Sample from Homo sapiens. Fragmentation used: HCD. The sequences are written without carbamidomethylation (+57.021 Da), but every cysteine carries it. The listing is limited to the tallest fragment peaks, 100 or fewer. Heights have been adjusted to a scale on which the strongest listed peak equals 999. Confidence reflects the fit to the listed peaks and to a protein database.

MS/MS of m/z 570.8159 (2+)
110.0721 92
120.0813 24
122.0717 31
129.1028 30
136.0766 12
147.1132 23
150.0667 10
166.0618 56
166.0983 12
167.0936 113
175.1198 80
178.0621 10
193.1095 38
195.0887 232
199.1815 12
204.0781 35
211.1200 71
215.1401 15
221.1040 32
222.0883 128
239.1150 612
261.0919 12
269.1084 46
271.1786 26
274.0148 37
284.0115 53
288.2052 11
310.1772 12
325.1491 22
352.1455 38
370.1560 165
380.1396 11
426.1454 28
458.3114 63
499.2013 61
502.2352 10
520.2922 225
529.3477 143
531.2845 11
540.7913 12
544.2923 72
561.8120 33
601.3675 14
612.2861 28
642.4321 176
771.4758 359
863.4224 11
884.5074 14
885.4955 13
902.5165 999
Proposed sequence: THMEIAGLLR - confident, 99%
Mods: none | Bond coverage: 8 of 9 | Protein's organism: Homo sapiens | Observed mass: 1139.617 Da | Residues whose order the peaks leave open: G7-L8
Fragment annotation: 110.0721 = imm. H, 175.1198 = y1, 211.1200 = a2, 221.1040 = b2-H2O, 239.1150 = b2, 261.0919 = internal ME, 269.1084 = internal HM, 271.1786 = y2-NH3, 288.2052 = y2, 352.1455 = b3-H2O, 370.1560 = b3, 458.3114 = y4, 499.2013 = b4, 520.2922 = y9 2+, 529.3477 = y5, 561.8120 = parent-H2O 2+, 612.2861 = b5, 642.4321 = y6, 771.4758 = y7, 884.5074 = y8-H2O, 885.4955 = y8-NH3, 902.5165 = y8